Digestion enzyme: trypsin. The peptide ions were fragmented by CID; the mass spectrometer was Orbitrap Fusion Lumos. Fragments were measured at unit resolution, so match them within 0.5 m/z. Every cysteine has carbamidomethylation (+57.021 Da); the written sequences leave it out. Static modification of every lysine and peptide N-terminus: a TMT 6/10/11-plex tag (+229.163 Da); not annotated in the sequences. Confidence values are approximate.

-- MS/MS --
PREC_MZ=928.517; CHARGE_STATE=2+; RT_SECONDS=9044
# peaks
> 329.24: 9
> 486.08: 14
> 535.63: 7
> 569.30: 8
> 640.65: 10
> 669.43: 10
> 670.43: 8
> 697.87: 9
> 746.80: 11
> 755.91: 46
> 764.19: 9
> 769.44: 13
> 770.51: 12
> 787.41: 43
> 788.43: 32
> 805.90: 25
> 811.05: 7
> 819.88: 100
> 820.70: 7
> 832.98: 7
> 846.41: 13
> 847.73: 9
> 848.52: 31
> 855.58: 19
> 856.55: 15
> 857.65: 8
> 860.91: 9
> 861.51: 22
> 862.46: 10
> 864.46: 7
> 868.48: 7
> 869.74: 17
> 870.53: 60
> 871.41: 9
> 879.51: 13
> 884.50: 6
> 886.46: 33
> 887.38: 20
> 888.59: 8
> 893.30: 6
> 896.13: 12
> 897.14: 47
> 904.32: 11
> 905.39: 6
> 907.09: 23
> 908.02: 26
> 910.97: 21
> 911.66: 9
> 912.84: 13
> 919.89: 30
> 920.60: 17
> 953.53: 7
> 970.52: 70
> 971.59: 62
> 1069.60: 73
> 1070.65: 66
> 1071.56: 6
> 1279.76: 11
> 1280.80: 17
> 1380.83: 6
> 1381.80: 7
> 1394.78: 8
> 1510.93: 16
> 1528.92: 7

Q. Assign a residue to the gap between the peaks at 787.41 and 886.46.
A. A difference of 99.05 is observed; it matches valine (V), residue mass 99.07.

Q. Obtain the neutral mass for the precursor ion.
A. Taking the proton mass 1.00728 off the m/z and then multiplying by 2 gives 1855.019 Da.

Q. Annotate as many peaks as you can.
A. b1 at 329.24 | b4 at 669.43 | y7-18 at 769.44 | y7 at 787.41 | b6 at 855.58 | y8-18 at 868.48 | y8 at 886.46 | y8 13C at 887.38 | b7-17 at 953.53 | b7 at 970.52 | b8 at 1069.60 | b10 at 1279.76 | b11 at 1380.83

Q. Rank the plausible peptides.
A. VALRGEDVPLTEQTV - 99%

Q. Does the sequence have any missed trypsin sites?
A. 1; cleavage was missed after R4.

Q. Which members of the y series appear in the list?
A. y7 and y8.